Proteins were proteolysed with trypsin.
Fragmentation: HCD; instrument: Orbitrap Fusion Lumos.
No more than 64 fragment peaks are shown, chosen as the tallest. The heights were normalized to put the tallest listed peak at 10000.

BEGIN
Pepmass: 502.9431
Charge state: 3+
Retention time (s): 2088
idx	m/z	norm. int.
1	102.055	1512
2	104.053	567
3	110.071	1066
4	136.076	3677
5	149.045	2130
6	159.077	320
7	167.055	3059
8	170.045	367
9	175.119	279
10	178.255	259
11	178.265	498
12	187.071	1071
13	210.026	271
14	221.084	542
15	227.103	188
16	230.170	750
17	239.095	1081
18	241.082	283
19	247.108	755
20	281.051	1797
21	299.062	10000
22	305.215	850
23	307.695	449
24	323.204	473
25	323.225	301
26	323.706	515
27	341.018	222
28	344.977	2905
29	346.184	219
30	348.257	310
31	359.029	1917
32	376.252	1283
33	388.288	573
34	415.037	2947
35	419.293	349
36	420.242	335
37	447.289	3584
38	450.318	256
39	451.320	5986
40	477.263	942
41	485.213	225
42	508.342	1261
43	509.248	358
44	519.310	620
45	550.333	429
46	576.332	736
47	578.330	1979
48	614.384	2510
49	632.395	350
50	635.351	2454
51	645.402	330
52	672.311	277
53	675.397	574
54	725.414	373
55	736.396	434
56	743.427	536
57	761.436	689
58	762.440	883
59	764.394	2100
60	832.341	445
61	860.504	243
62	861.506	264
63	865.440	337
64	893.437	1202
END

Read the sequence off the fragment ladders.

With a charge of 3+, the precursor at m/z 502.9431 amounts to 1505.807 Da as a neutral molecule.

Reading the y ions from the C-terminus, with water plus a proton (19.018) as the start:
y1 451.320: +432.302 = K(+304.21)
y2 614.384: +163.064 = Y
y3 743.427: +129.043 = E
What remains between the final y ion and the whole peptide (MH+)? 763.39 = an open gap

The b ions, taken from the N-terminus, build up from a proton (1.007):
b1 376.252: +375.245 = A with the terminal +304.21
b2 447.289: +71.037 = A
b3 578.330: +131.041 = M
b4 635.351: +57.021 = G
b5 764.394: +129.043 = E
b6 893.437: +129.043 = E
Last b ion to MH+ minus water: 595.37 = a gap, perhaps K(+304.21) + Y

The peptide assignment is [+304.2071]-AAMGEEYK[+304.2071], for which the calculated mass is 1505.805 Da.

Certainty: firm
Peak assignments:
102.055 imm(E)
104.053 imm(M)
136.076 imm(Y)
305.215 cleaved tag
307.695 y2++
348.257 a1+
376.252 b1+
419.293 a2+
447.289 b2+
451.320 y1+
550.333 a3+
578.330 b3+
614.384 y2+
635.351 b4+
725.414 y3-H2O+
736.396 a5+
743.427 y3+
764.394 b5+
865.440 a6+
893.437 b6+